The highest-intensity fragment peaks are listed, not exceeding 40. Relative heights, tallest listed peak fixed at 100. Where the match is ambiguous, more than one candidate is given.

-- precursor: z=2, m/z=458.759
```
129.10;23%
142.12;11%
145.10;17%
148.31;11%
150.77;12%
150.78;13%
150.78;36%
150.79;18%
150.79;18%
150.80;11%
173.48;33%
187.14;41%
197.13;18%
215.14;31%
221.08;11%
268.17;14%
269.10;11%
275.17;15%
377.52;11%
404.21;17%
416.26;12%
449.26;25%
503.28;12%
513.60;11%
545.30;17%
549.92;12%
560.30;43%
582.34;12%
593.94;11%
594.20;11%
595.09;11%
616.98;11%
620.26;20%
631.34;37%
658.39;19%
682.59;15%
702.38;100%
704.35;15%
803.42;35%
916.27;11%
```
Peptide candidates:
1. LTAAGVEGAK - 0.99
PTMs: none
Calculated mass: 915.5025 Da
Share of listed intensity explained: 48%
Bonds covered: 7 of 9
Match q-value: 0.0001
Source protein: PB1 domain-containing protein (CHLRE_10g430501v5, A0A2K3D9U2)
Position in protein: 525-534
Organism: Chlamydomonas reinhardtii
Measured neutral mass: 915.503 Da
Order not fixed by the main ion series: G8-K10
What each peak is: 702.38 = y8, 560.30 = y6, 187.14 = a2, 631.34 = y7, 803.42 = y9, 215.14 = b2, 129.10 = y1-H2O, 197.13 = b2-H2O, 404.21 = y4, 275.17 = y3, 268.17 = b3-H2O, 503.28 = y5

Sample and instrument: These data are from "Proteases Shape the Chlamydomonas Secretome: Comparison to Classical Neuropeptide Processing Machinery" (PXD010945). Sample origin: Chlamydomonas reinhardtii. Sample conditions: material: soluble secretome of mating gametes; extract: SDS-PAGE gel slice, tryptic digest. The digesting enzyme was trypsin. What were the spectra measured on? Orbitrap Fusion.